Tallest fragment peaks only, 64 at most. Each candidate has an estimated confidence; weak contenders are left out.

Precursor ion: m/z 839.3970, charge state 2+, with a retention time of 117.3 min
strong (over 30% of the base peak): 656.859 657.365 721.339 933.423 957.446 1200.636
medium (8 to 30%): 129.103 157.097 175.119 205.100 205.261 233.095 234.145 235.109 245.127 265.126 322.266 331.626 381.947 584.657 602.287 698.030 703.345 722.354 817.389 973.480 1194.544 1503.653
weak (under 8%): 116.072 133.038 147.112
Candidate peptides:
* TMIENRPDWC(cam)LSR, fairly confident
Mods: carbamidomethylation on C10 | Mass error: +1.9 ppm | Share of listed intensity explained: 40% | Bond coverage: 5 of 12 | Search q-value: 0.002 | From protein: Isoleucine--tRNA ligase (ileS, P56456) | Location: 458-470 | Taxon: Helicobacter pylori | Neutral mass: 1676.779 Da | Residues the ladder does not order: T1-M2, I3-E4, N5-R6, P7-D8, W9-S12
Assigned peaks:
ion	m/z
b8	957.446
y5	721.339
y7	933.423
y9²⁺	602.287
y1	175.119
y2-NH3	245.127
b2	233.095
a2	205.100

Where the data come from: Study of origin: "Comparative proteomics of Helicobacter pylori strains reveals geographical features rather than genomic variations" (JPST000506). Proteolysis was carried out with trypsin.